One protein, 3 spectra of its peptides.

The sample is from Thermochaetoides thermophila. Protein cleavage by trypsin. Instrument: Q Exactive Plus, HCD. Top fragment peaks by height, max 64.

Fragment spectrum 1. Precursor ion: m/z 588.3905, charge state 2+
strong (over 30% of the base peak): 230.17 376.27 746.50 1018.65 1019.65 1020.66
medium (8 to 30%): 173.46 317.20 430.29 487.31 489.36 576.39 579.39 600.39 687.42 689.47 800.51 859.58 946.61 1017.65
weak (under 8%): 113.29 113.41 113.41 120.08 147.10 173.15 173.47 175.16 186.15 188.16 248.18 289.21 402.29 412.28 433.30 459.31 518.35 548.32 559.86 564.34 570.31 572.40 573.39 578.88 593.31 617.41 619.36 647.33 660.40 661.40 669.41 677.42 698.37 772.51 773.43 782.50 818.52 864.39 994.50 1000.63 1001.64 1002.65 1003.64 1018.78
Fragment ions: 376.27 = y1 +K[+229.1629], 489.36 = y2 +I, 576.39 = y3 +S, 689.47 = y4 +L, 746.50 = y5 +G, 859.58 = y6 +L, 317.20 = b1 +[+229.1629]-S, 430.29 = b2 +L, 487.31 = b3 +G, 600.39 = b4 +L, 687.42 = b5 +S, 800.51 = b6 +I, 412.28 = b2-H2O, 669.41 = b5-H2O, 782.50 = b6-H2O, 289.21 = a1, 402.29 = a2, 459.31 = a3, 572.40 = a4, 772.51 = a6, 579.39 = precursor-H2O 2+, 230.17 = whole tag
Peptide call: [+229.1629]-SLGLSIK[+229.1629] (confident)

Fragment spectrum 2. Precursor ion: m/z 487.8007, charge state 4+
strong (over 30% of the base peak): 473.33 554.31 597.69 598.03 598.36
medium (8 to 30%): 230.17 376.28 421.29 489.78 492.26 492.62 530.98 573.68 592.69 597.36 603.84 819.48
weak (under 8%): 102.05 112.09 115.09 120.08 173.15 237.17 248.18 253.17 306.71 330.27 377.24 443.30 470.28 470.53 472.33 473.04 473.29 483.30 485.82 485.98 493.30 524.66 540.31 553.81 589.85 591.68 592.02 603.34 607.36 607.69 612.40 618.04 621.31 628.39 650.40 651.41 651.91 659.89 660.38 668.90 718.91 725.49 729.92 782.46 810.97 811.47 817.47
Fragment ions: 376.28 = y1 +K[+229.1629], 473.33 = y2 +P, 237.17 = y2 2+, 421.29 = y5 2+ +VIR, 485.82 = y6 2+ +E, 443.30 = y7 3+ +K[+229.1629], 524.66 = y9 3+ +DE, 377.24 = b1 +[+229.1629]-F, 492.26 = b2 +D, 621.31 = b3 +E, 489.78 = b4 2+ +K[+229.1629], 554.31 = b5 2+ +E, 603.84 = b6 2+ +V, 660.38 = b7 2+ +I, 492.62 = b8 3+ +R, 612.40 = y3-NH3, 306.71 = y3-NH3 2+, 725.49 = y4-NH3, 729.92 = b8-NH3 2+, 483.30 = precursor-H2O 4+, 102.05 = immonium E, 112.09 = immonium R-NH3, 120.08 = immonium F, 230.17 = whole tag
Peptide call: [+229.1629]-FDEK[+229.1629]EVIRPK[+229.1629] (confident)

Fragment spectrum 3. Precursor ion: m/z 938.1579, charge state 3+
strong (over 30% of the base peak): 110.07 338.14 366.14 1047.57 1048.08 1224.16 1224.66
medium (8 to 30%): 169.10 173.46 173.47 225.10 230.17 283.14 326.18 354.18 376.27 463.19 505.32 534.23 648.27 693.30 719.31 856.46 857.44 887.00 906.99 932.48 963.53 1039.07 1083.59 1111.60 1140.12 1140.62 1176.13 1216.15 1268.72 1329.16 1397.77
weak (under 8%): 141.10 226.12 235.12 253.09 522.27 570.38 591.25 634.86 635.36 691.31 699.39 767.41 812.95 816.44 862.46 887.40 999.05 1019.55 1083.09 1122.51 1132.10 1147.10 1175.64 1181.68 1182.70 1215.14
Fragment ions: 376.27 = y1 +K[+229.1629], 505.32 = y2 +E, 767.41 = y4 +FD, 1181.68 = y6 +GK[+229.1629], 1268.72 = y7 +S, 634.86 = y7 2+, 1397.77 = y8 +E, 699.39 = y8 2+, 812.95 = y10 2+ +NI, 906.99 = y12 2+ +ST, 963.53 = y13 2+ +L, 999.05 = y14 2+ +A, 1047.57 = y15 2+ +P, 1083.09 = y16 2+ +A, 1111.60 = y17 2+ +G, 1140.12 = y18 2+ +G, 1175.64 = y19 2+ +A, 1224.16 = y20 2+ +P, 816.44 = y20 3+, 366.14 = b3 +[+42.0106]-ADH, 463.19 = b4 +P, 534.23 = b5 +A, 591.25 = b6 +G, 648.27 = b7 +G, 719.31 = b8 +A, 887.40 = b10 +PA, 1039.07 = y15-NH3 2+, 1215.14 = y20-H2O 2+, 338.14 = a3, 691.31 = a8, 932.48 = precursor-NH3 3+, 141.10 = internal PA-CO, 169.10 = internal PA, 225.10 = internal DH-CO, 226.12 = internal PAG, 235.12 = internal HP, 253.09 = internal DH, 283.14 = internal PAGG, 354.18 = internal PAGGA, 110.07 = immonium H, 230.17 = whole tag, 1048.08 = y15 2+ isotope, 1083.59 = y16 2+ isotope, 1140.62 = y18 2+ isotope, 1224.66 = y20 2+ isotope
Peptide call: [+42.0106]-ADHPAGGAPALSTNIESGK[+229.1629]FDEK[+229.1629] (confident)

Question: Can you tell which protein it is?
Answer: Plasma membrane ATPase (CTHT_0008510, G0S027, Chaetomium thermophilum).

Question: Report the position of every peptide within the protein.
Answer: ADHPAGGAPALSTNIESGKFDEK (2-24), FDEKEVIRPK (21-30), SLGLSIK (546-552).

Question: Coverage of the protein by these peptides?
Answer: 36 out of 917 residues (4%).